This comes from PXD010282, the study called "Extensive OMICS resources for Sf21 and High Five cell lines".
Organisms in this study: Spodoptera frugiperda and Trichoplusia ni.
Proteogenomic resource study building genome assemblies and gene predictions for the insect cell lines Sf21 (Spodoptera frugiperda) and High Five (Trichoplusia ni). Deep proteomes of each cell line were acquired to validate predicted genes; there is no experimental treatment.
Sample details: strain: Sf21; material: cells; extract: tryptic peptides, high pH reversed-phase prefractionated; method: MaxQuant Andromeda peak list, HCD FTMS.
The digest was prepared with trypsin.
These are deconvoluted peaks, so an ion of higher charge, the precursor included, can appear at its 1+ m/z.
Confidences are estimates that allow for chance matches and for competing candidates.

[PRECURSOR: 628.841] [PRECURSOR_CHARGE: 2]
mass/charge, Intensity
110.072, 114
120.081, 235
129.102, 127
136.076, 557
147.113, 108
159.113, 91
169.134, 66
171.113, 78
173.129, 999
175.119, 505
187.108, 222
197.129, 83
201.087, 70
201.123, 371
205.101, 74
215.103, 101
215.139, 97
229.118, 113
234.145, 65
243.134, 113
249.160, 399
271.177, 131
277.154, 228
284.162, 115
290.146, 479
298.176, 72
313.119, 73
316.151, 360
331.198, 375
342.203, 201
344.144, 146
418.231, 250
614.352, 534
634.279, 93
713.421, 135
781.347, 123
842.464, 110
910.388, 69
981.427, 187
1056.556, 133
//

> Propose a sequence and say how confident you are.
SIDVEVPVSPSK [confident]

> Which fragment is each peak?
173.129 (a2+), 614.352 (y6+), 331.198 (y3+), 201.123 (b2+), 316.151 (b3+), 418.231 (y4+), 187.108 (VS internal), 344.144 (DVE internal), 713.421 (y7+), 1056.556 (y10+), 129.102 (y1-H2O+), 284.162 (PVS internal), 229.118 (ID internal), 842.464 (y8+), 147.113 (y1+), 215.103 (DV internal), 159.113 (VS-CO internal), 197.129 (VP internal), 169.134 (VP-CO internal), 234.145 (y2+)

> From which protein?
SFRICE_029002 (SFRICE_029002, A0A2H1WXY0, Spodoptera frugiperda), residues 165 to 176 (shared; other genes: 1).

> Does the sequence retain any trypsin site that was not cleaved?
No missed sites.

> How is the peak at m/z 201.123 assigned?
Ion b2+ is the peak at m/z 201.123: the first 2 residues (SI), charge 1+.

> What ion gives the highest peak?
Ion a2+ is the peak at m/z 173.129: the first 2 residues (SI), charge 1+, minus CO.